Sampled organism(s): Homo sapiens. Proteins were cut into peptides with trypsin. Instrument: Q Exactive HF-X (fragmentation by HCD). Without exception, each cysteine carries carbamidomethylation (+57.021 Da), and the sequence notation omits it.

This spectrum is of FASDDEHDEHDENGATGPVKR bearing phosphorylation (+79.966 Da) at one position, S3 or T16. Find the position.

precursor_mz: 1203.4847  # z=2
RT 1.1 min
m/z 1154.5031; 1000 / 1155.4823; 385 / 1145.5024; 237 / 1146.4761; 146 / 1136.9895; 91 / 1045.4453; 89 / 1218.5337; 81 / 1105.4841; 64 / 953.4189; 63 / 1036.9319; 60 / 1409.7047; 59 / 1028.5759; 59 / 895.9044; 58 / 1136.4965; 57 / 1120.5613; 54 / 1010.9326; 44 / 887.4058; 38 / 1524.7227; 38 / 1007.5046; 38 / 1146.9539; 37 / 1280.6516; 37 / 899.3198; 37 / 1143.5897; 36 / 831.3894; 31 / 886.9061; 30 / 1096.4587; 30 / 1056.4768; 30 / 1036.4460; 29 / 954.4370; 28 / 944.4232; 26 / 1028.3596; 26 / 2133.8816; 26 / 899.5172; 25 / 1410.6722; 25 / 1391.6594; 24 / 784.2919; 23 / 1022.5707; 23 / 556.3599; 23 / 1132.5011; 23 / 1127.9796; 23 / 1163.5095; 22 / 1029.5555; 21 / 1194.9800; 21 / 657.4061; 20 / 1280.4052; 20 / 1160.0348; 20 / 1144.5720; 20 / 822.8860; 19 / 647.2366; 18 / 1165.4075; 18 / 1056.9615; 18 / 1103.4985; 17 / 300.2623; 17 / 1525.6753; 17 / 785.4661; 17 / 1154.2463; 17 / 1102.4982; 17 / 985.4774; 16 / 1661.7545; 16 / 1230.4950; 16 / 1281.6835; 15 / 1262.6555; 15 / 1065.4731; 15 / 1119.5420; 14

The modification resides on S3; written in full, FAS[Phospho]DDEHDEHDENGATGPVKR. y16++ at 895.9044, y17++ at 953.4189 and y13 at 1409.7047: consistent with S3, not with T16.

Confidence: almost certain, 99%
Matched peaks: 556.3599 y5 | 647.2366 b6-H3PO4 | 657.4061 y6 | 784.2919 b7-H3PO4 | 785.4661 y8 | 822.8860 y15-NH3++ | 831.3894 y15++ | 886.9061 y16-H2O++ | 887.4058 y16-NH3++ | 895.9044 y16++ | 899.3198 b8-H3PO4 | 899.5172 y9 | 944.4232 y17-H2O++ | 953.4189 y17++ | 1010.9326 y18++ | 1028.3596 b9-H3PO4 | 1045.4453 y19-H3PO4++ | 1143.5897 y11 | 1154.5031 prec-H3PO4++ | 1165.4075 b10-H3PO4 | 1194.9800 prec-NH3++ | 1262.6555 y12-H2O | 1280.6516 y12 | 1391.6594 y13-H2O | 1409.7047 y13 | 1524.7227 y14 | 1661.7545 y15 | 2133.8816 b20-H3PO4